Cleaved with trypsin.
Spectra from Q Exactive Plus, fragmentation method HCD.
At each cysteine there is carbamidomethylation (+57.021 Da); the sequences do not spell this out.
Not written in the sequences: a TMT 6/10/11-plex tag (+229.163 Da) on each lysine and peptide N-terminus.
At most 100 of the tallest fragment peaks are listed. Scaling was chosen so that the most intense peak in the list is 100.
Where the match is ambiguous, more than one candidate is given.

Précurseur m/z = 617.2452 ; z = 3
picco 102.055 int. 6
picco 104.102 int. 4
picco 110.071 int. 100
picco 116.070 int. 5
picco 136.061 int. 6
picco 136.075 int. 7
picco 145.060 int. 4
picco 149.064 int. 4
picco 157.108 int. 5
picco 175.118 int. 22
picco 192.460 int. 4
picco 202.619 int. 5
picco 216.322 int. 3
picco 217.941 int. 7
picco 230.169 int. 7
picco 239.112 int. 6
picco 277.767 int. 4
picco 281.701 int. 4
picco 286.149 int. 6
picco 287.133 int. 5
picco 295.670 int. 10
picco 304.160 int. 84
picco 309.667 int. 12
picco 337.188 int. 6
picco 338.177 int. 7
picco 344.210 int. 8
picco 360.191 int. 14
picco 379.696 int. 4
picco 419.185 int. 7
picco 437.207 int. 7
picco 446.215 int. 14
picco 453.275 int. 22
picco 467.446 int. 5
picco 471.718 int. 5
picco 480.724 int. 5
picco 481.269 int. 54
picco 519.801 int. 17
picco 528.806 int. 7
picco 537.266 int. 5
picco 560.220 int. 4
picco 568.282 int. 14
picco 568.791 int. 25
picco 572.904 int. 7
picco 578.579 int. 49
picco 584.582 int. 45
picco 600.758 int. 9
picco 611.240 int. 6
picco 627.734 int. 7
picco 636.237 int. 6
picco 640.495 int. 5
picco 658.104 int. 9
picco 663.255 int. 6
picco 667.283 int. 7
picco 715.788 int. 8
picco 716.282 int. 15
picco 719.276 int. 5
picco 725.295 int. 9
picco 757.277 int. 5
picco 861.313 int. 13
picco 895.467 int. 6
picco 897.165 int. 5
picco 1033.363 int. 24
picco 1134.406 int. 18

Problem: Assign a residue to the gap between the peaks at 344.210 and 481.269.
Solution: The gap is 137.059, which matches histidine (H), residue mass 137.059.

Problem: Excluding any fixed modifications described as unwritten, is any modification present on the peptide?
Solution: Yes, it carries phosphorylation on S7.

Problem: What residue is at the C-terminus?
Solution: Arginine [R].

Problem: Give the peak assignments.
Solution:
* 110.07 = immonium H
* 304.16 = y2
* 481.27 = b2
* 584.58 = parent-H3PO4^3+
* 1033.36 = y9-H3PO4
* 175.12 = y1
* 453.28 = a2
* 1134.41 = y10-H3PO4
* 446.22 = b6^2+
* 360.19 = b4^2+
* 861.31 = y7-H3PO4
* 309.67 = b3^2+
* 344.21 = b1
* 667.28 = b10-H3PO4^2+
* 437.21 = b6-H2O^2+
* 230.17 = intact tag
* 419.19 = y3
* 102.06 = immonium E
* 663.26 = y5
* 239.11 = internal HT
* 286.15 = y2-H2O
* 611.24 = parent-H2O^3+
* 636.24 = y11-H3PO4^2+
* 157.11 = y1-H2O
* 480.72 = b7-H3PO4^2+
* 287.13 = y2-NH3
* 379.70 = b5-H2O^2+

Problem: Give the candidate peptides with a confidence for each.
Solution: NHHTGDS[+79.9663]EEDDER
ID confidence: very strong, 99%
Not ruled out: -